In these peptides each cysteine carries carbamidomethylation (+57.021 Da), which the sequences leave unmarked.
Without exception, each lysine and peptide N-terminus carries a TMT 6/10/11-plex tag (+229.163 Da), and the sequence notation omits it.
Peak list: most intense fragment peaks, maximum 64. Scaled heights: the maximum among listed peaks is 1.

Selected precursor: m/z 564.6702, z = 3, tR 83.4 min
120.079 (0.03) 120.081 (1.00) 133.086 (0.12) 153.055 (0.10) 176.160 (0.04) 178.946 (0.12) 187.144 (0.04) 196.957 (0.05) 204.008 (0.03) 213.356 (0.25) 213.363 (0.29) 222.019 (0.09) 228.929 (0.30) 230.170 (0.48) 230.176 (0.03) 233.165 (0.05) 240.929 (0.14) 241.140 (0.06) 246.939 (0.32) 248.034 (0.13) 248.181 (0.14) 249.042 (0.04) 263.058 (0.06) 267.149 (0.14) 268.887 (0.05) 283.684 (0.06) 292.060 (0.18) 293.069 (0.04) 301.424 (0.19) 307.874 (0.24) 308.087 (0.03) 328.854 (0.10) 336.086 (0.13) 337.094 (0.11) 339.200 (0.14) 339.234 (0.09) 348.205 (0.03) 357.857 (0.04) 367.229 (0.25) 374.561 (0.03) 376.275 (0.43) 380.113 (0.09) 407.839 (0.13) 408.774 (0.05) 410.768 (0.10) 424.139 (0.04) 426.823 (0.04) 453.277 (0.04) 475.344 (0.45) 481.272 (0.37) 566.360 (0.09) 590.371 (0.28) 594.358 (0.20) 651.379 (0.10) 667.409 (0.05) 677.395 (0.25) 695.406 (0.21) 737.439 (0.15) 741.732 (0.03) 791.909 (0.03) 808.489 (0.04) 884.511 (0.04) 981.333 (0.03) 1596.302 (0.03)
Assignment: HNLTIFFDVK (0.99)
Mods: only the fixed ones; Formula: C75[13C]8H128N16[15N]2O19; Monoisotopic mass: 1690.9812 Da; Precursor mass error: +4.5 ppm; Intensity explained: 52%; Bonds covered: 9 of 9; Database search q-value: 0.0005; Source protein: Glycerophosphodiester phosphodiesterase 1 (Gde1, Q9JL56); Position in protein: 167-176; Organism: Mus musculus
Peak annotations:
- imm. F, 120.081
- cleaved tag, 230.170
- b2^2, 241.140
- b4-H2O^2, 339.200
- a1, 339.234
- b4^2, 348.205
- b1, 367.229
- y1, 376.275
- a2, 453.277
- y2, 475.344
- b2, 481.272
- a3, 566.360
- y3, 590.371
- b3, 594.358
- a4, 667.409
- b4-H2O, 677.395
- b4, 695.406
- y4, 737.439
- b5, 808.489
- y5, 884.511

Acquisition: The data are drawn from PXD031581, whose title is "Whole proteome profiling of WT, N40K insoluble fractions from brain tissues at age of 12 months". The sample comes from Mus musculus. Protein cleavage by trypsin. The instrument in this experiment was Q Exactive HF; ions were fragmented by HCD.